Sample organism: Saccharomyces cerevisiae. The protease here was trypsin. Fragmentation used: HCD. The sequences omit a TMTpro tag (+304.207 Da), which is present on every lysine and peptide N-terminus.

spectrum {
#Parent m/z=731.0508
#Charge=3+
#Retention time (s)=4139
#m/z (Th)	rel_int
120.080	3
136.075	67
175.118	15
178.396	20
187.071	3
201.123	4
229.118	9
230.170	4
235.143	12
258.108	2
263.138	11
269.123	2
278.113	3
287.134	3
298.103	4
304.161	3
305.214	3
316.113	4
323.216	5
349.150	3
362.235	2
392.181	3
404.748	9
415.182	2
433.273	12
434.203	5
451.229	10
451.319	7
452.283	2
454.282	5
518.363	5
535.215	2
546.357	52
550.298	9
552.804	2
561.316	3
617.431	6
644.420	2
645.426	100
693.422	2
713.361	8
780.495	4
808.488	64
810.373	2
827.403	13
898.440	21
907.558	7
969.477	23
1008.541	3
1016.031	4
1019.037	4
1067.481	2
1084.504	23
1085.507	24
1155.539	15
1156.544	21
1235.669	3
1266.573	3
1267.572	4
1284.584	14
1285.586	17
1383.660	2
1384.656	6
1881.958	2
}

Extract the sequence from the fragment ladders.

The precursor's neutral mass is 2190.131 Da, given m/z 731.0508 and charge 3+.

y ladder from the C-terminus, baseline water + proton = 19.018:
y1 175.118: +156.100 = R
y2 304.161: +129.043 = E
y3 451.229: +147.068 = F
y4 550.298: +99.069 = V
y5 713.361: +163.063 = Y
y6 827.403: +114.042 = N
y7 898.440: +71.037 = A
y8 969.477: +71.037 = A
y9 1084.504: +115.027 = D
y10 1155.539: +71.035 = A
y11 1284.584: +129.045 = E
y12 1383.660: +99.076 = V
What is left from the last y ion to MH+: 807.48 = unidentified residues

b series read N-terminus first; origin at a proton (1.007):
b1 362.235: +361.228 = G with the terminal +304.21
b2 433.273: +71.038 = A
b3 546.357: +113.084 = L/I
b4 645.426: +99.069 = V
b5 808.488: +163.062 = Y
b6 907.558: +99.070 = V

GALVYVEADAANYVFER, calculated mass 2190.128 Da, is the peptide that was matched. The ladders do not distinguish L from I.

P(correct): 99%
Explained peaks:
- 120.080: imm(F)
- 136.075: imm(Y)
- 175.118: y1
- 187.071: internal AD
- 201.123: internal VE-CO
- 229.118: internal VE
- 235.143: internal VY-CO
- 258.108: internal ADA
- 263.138: internal VY
- 278.113: internal NY
- 287.134: y2-NH3
- 298.103: internal EAD-H2O
- 304.161: y2
- 305.214: cleaved tag
- 316.113: internal EAD
- 349.150: internal ANY
- 362.235: b1
- 392.181: internal YVE
- 415.182: internal VEAD
- 433.273: b2
- 434.203: y3-NH3
- 451.229: y3
- 518.363: a3
- 546.357: b3
- 550.298: y4
- 617.431: a4
- 645.426: b4
- 713.361: y5
- 780.495: a5
- 808.488: b5
- 810.373: y6-NH3
- 827.403: y6
- 898.440: y7
- 907.558: b6
- 969.477: y8
- 1067.481: y9-NH3
- 1084.504: y9
- 1085.507: y9 isotope
- 1155.539: y10
- 1156.544: y10 isotope
- 1266.573: y11-H2O
- 1267.572: y11-H2O isotope
- 1284.584: y11
- 1285.586: y11 isotope
- 1383.660: y12